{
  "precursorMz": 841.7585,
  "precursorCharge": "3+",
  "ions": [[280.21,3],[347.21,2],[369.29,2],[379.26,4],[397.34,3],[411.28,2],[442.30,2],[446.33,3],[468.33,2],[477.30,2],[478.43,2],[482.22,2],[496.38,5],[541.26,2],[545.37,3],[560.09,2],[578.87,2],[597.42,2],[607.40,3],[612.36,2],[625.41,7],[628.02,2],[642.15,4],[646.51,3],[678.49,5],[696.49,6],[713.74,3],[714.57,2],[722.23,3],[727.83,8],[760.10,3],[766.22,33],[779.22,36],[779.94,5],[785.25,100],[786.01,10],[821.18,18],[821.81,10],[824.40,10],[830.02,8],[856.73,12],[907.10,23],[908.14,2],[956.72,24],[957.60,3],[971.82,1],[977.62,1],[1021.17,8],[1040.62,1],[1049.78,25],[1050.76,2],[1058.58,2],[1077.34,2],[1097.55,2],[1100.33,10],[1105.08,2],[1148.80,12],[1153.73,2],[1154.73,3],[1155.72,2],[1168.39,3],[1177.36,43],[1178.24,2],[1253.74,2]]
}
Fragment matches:
477.30 y4
713.74 y12^2
766.22 y21^3
779.22 b16-H2O^2 or y22-H2O^3
785.25 y22^3
856.73 y15^2
907.10 y16^2
956.72 y17^2
1021.17 y18^2
1049.78 y19^2
1097.55 b12
1100.33 y20^2
1148.80 y21^2
1177.36 y22^2
Assignment: AVGPTGEVTGIDFSENMLEVGK(+8)EK(+8)
Match confidence: probable, 90%
Other candidates: none found
PTMs: a heavy SILAC label on K22 and a heavy SILAC label on K24; Elemental formula: C96[13C]12H175N23[15N]4O39S; Monoisotopic mass: 2522.2545 Da; Precursor mass error: -0.3 ppm; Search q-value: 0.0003; Protein match: Demethylmenaquinone methyltransferase (menG, A6QH20); Order taken from the database: A1-V2, G10-D12, F13-V20, G21-K24

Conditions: The specimen is from Staphylococcus aureus subsp. aureus str. Newman. Digested with trypsin. The fragment scans are low resolution (about ±0.5 m/z).